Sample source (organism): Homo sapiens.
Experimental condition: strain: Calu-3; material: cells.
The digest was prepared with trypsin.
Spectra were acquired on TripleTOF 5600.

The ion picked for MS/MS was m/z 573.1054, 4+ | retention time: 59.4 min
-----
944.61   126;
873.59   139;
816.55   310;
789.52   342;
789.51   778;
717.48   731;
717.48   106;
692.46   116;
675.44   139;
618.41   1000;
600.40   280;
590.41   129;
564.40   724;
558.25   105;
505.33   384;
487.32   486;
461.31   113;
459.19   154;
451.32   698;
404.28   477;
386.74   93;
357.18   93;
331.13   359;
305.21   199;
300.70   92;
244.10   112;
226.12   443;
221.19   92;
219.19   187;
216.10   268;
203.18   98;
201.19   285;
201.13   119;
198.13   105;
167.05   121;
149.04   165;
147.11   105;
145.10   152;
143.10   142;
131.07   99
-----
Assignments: 451.32 y1; 564.40 y2; 692.46 y3; 789.51 y4; 404.28 b1; 505.33 b2; 618.41 b3; 717.48 b4; 816.55 b5; 944.61 b7; 675.44 y3-NH3; 386.74 y4-NH3++; 487.32 b2-H2O; 600.40 b3-H2O; 216.10 internal SQ; 226.12 internal PQ; 331.13 internal SQD; 357.18 internal QDI; 305.21 whole tag
Likeliest peptide: (itraq8)-VTLVVGASQDIIPQLK(itraq8) - 0.99
Modified residues: an iTRAQ 8-plex tag on the N-terminus and an iTRAQ 8-plex tag on K16; Monoisotopic mass: 2288.3929 Da; Precursor error: -0.2 ppm; Bonds covered: 10 of 15; Measured neutral mass: 2288.392 Da